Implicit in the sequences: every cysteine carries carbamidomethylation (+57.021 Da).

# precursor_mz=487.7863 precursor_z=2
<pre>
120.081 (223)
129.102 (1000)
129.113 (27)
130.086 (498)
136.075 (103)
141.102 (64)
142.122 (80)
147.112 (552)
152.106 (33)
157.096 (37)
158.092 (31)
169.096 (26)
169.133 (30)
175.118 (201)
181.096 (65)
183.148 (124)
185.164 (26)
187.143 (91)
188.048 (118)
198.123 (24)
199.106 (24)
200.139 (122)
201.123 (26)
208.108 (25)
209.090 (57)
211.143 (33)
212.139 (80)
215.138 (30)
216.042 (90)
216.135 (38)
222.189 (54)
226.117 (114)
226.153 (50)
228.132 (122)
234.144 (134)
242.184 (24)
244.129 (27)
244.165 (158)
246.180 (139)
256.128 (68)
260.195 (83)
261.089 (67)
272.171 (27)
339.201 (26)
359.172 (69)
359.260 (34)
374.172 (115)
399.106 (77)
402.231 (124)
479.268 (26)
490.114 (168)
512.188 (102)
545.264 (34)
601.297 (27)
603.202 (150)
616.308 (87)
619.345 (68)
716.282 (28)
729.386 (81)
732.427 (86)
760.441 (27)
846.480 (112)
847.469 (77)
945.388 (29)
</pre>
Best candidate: KNLMEIVK
Match confidence: very strong
Elemental formula: C43H79N11O12S
Explained intensity: 45%
Backbone bonds with an ion: 5 of 7
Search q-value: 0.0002
From protein: AP-3 complex subunit delta-1 (Ap3d1, O54774)
Protein positions: 371-378
Organism: Mus musculus
Precursor neutral mass: 973.558 Da
Residues the ladder does not order: K1-N2, M4-E5
Fragment assignments: 129.10 is y1-H2O; 130.09 is y1-NH3; 147.11 is y1; 226.12 is b2-NH3; 246.18 is y2; 339.20 is b3-NH3; 359.17 is internal-NLM; 359.26 is y3; 374.17 is internal-LME; 479.27 is precursor-NH3(2+); 616.31 is b5; 619.35 is y5; 729.39 is b6; 732.43 is y6

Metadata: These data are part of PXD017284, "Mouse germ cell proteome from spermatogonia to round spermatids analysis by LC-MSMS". The sample derives from Mus musculus. Recorded for this sample: material: male germ cells; fraction: fraction 4. The proteins were cleaved with trypsin. The instrument in this experiment was Q Exactive HF; ions were fragmented by HCD.